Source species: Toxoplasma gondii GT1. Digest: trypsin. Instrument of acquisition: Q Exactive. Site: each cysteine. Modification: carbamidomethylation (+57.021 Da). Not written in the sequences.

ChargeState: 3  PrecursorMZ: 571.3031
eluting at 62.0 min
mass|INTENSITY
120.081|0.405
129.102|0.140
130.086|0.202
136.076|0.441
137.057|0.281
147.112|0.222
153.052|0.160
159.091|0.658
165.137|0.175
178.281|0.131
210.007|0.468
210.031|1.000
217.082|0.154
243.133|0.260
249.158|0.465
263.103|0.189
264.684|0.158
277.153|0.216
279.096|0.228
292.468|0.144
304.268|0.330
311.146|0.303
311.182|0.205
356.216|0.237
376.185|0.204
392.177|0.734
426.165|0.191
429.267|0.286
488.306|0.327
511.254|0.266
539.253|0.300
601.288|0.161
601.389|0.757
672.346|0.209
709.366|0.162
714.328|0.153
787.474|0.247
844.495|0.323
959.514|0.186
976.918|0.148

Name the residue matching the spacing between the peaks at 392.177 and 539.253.
For a gap of 147.076, the match is phenylalanine (F), with residue mass 147.068.

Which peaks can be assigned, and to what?
mz,ion
147.11,y1 +K
488.31,y4 +ELV
601.39,y5 +L
787.47,y6 +W
844.50,y7 +G
959.51,y8 +D
277.15,b2 +LY
392.18,b3 +D
539.25,b4 +F
129.10,y1-H2O
130.09,y1-NH3
709.37,y12-H2O 2+
249.16,a2
511.25,a4
217.08,internal TD
243.13,internal LE
263.10,internal DF
279.10,internal YD
356.22,internal LEL
376.19,internal DFI
426.17,internal YDF
120.08,immonium F
136.08,immonium Y
159.09,immonium W

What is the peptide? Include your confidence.
LYDFITDGWLELVK
Confidence in the match: confident, 99%

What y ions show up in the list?
y1, y4, y5, y6, y7 and y8.

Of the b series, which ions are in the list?
b2, b3 and b4.